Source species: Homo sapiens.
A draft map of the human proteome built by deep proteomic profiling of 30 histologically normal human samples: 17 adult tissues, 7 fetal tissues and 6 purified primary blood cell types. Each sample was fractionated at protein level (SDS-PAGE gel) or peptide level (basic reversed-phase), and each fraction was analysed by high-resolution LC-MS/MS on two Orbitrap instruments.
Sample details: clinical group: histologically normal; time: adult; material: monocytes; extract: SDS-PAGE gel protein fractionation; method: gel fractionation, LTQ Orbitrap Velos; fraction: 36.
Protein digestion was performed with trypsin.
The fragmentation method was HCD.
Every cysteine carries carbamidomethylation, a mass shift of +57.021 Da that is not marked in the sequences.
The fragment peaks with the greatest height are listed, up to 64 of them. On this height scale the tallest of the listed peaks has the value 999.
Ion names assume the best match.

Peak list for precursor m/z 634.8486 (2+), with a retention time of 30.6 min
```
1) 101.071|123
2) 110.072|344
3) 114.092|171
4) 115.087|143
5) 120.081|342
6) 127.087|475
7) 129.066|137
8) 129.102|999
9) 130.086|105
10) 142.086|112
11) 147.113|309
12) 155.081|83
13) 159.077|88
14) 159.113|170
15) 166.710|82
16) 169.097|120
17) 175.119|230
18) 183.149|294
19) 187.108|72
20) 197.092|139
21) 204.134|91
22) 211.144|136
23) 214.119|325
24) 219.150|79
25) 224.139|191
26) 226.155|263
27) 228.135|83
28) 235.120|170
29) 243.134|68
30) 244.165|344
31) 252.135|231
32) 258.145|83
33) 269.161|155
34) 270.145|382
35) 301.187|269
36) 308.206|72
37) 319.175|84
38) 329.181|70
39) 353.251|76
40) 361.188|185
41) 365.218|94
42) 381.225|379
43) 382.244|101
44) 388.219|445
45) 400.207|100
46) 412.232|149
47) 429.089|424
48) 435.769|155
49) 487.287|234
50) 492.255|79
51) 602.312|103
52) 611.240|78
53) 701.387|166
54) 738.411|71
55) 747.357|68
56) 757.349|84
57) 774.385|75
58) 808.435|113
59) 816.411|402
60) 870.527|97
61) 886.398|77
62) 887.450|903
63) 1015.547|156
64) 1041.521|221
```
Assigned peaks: {"147.113": "y1", "244.165": "y2", "301.187": "y3", "388.219": "y4", "487.287": "y5", "602.312": "y6", "701.387": "y7", "816.411": "y8", "887.450": "y9", "1015.547": "y10", "382.244": "b3", "130.086": "y1-NH3", "365.218": "b3-NH3", "129.102": "a1", "226.155": "a2"}
Peptide call: (carb)-LPKADVDVSGPK (confident)
Mods: carbamylation on the N-terminus; Elemental formula: C55H93N15O19; Theoretical neutral mass: 1267.6772 Da; Precursor mass error: +4.3 ppm; Bonds covered: 10 of 11; Protein match: Neuroblast differentiation-associated protein AHNAK (AHNAK, Q09666); Neutral mass: 1267.683 Da; Order not shown by the fragments: L1-P2